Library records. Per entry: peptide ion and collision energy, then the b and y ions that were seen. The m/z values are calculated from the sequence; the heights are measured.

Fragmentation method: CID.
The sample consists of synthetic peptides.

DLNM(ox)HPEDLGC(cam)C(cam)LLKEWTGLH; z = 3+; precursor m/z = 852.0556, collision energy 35
m/z 269.161 (9) "y2"; m/z 307.158 (1) "y5++"; m/z 314.131 (5) "b5++"; m/z 326.182 (20) "y3"; m/z 343.161 (14) "b3"; m/z 427.179 (23) "b7++"; m/z 427.230 (23) "y4"; m/z 435.727 (19) "y7++"; m/z 490.197 (25) "b4"; m/z 492.269 (13) "y8++";
m/z 541.235 (17) "b9++"; m/z 548.811 (7) "y9++"; m/z 569.745 (15) "b10++"; m/z 613.309 (46) "y5"; m/z 627.255 (74) "b5"; m/z 649.761 (16) "b11++"; m/z 708.842 (19) "y11++"; m/z 724.308 (76) "b6"; m/z 729.776 (18) "b12++"; m/z 737.352 (25) "y12++";
m/z 742.352 (63) "y6"; m/z 786.318 (39) "b13++"; m/z 793.895 (100) "y13++"; m/z 842.860 (37) "b14++"; m/z 870.447 (76) "y7"; m/z 968.378 (68) "b8"; m/z 971.429 (20) "b16++"; m/z 983.531 (78) "y8"; m/z 1032.985 (78) "y17++"; m/z 1064.469 (53) "b17++";
m/z 1081.462 (25) "b9"; m/z 1096.615 (16) "y9"; m/z 1106.503 (17) "y18++"; m/z 1138.483 (17) "b10"; m/z 1200.045 (14) "b20++"; m/z 1256.646 (10) "y10"; m/z 1298.514 (6) "b11"; m/z 1416.676 (10) "y11"; m/z 1458.545 (6) "b12"; m/z 1473.698 (1) "y12";
m/z 1571.629 (8) "b13"; m/z 1684.713 (17) "b14"

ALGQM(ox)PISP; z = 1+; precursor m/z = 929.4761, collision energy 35
m/z 370.208 (1) "b4"; m/z 413.239 (5) "y4"; m/z 517.244 (18) "b5"; m/z 560.275 (4) "y5"; m/z 614.297 (1) "b6"; m/z 688.333 (1) "y6"; m/z 727.381 (18) "b7"; m/z 745.355 (2) "y7"; m/z 814.413 (100) "b8"; m/z 858.439 (1) "y8"

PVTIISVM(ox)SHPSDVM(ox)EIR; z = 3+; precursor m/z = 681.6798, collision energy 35
m/z 197.128 (2) "b2"; m/z 209.126 (1) "y3++"; m/z 288.203 (2) "y2"; m/z 298.176 (4) "b3"; m/z 332.178 (1) "y5++"; m/z 411.260 (5) "b4"; m/z 417.246 (1) "y3"; m/z 433.208 (1) "y7++"; m/z 481.734 (1) "y8++"; m/z 524.344 (3) "b5";
m/z 541.289 (1) "b10++"; m/z 550.264 (1) "y9++"; m/z 564.281 (1) "y4"; m/z 593.780 (2) "y10++"; m/z 611.376 (2) "b6"; m/z 633.332 (1) "b12++"; m/z 663.349 (5) "y5"; m/z 667.297 (4) "y11++"; m/z 710.445 (1) "b7"; m/z 716.832 (8) "y12++";
m/z 740.379 (1) "b14++"; m/z 760.348 (27) "y13++"; m/z 778.376 (1) "y6"; m/z 813.897 (1) "b15++"; m/z 816.890 (41) "y14++"; m/z 857.480 (1) "b8"; m/z 865.408 (1) "y7"; m/z 873.432 (17) "y15++"; m/z 878.418 (2) "b16++"; m/z 923.956 (100) "y16++";
m/z 934.960 (1) "b17++"; m/z 944.512 (1) "b9"; m/z 962.461 (5) "y8"; m/z 973.490 (5) "y17++"; m/z 1081.571 (1) "b10"; m/z 1099.520 (1) "y9"; m/z 1178.624 (1) "b11"; m/z 1186.552 (1) "y10"; m/z 1265.656 (1) "b12"; m/z 1333.588 (1) "y11";
m/z 1479.751 (1) "b14"; m/z 1519.688 (1) "y13"

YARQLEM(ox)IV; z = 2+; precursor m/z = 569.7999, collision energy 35
m/z 231.170 (14) "y2"; m/z 235.108 (2) "b2"; m/z 378.206 (12) "y3"; m/z 381.201 (10) "b6++"; m/z 391.209 (6) "b3"; m/z 454.718 (45) "b7++"; m/z 488.268 (5) "y8++"; m/z 507.248 (7) "y4"; m/z 511.260 (100) "b8++"; m/z 519.267 (5) "b4";
m/z 620.332 (2) "y5"; m/z 632.352 (17) "b5"; m/z 748.391 (2) "y6"; m/z 761.394 (17) "b6"; m/z 904.492 (4) "y7"; m/z 908.429 (41) "b7"; m/z 975.529 (1) "y8"; m/z 1021.514 (4) "b8"

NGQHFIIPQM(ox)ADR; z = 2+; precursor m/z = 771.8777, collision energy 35
m/z 290.146 (1) "y2"; m/z 300.130 (2) "b3"; m/z 349.174 (1) "b6++"; m/z 361.183 (1) "y3"; m/z 367.169 (1) "y6++"; m/z 437.189 (8) "b4"; m/z 454.243 (1) "b8++"; m/z 480.253 (1) "y8++"; m/z 508.218 (2) "y4"; m/z 518.272 (1) "b9++";
m/z 584.258 (24) "b5"; m/z 622.316 (34) "y10++"; m/z 627.308 (3) "b11++"; m/z 636.277 (12) "y5"; m/z 686.346 (4) "y11++"; m/z 697.342 (39) "b6"; m/z 714.856 (5) "y12++"; m/z 733.330 (100) "y6"; m/z 810.426 (62) "b7"; m/z 846.414 (39) "y7";
m/z 907.478 (1) "b8"; m/z 959.498 (38) "y8"; m/z 1035.537 (2) "b9"; m/z 1106.566 (26) "y9"; m/z 1182.572 (1) "b10"; m/z 1243.625 (7) "y10"; m/z 1253.609 (1) "b11"; m/z 1368.636 (6) "b12"; m/z 1371.684 (1) "y11"; m/z 1428.705 (1) "y12"